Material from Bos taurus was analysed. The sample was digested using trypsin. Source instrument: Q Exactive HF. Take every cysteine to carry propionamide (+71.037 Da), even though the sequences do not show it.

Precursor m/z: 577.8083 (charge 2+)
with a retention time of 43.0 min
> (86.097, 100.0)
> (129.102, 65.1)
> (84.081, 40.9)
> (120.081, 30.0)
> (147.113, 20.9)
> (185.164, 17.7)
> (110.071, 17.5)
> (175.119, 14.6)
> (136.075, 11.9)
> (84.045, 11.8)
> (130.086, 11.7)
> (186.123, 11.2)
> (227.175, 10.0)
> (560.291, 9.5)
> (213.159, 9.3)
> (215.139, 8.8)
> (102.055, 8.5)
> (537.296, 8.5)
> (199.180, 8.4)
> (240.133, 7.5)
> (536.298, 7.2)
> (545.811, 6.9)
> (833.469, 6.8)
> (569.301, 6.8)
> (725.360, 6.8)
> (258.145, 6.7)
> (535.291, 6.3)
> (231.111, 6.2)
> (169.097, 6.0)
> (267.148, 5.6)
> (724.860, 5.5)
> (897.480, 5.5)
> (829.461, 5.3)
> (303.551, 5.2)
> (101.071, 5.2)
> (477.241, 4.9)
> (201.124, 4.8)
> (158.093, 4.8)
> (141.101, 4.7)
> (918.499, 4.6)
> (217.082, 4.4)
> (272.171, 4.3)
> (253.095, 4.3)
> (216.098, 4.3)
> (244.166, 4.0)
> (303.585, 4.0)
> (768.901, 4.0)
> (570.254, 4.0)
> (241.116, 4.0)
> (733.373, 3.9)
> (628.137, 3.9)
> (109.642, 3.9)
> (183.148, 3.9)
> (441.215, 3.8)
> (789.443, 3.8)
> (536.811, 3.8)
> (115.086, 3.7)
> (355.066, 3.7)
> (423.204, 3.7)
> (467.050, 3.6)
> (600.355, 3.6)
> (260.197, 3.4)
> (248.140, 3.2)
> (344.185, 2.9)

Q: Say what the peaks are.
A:
imm. E-H2O	84.045
imm. K-NH3	84.081
imm. L/I	86.097
imm. E	102.055
imm. F	120.081
y1-H2O	129.102
y1-NH3	130.086
y1	147.113
b2-H2O	240.133
b2-NH3	241.116
b2	258.145
y3-H2O	423.204
y3	441.215
parent-CH4SO++	545.811
parent-NH3++	569.301
y4	570.254
y7	897.480

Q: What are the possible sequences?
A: KETLLEM(ox)FK
Match probability: 0.95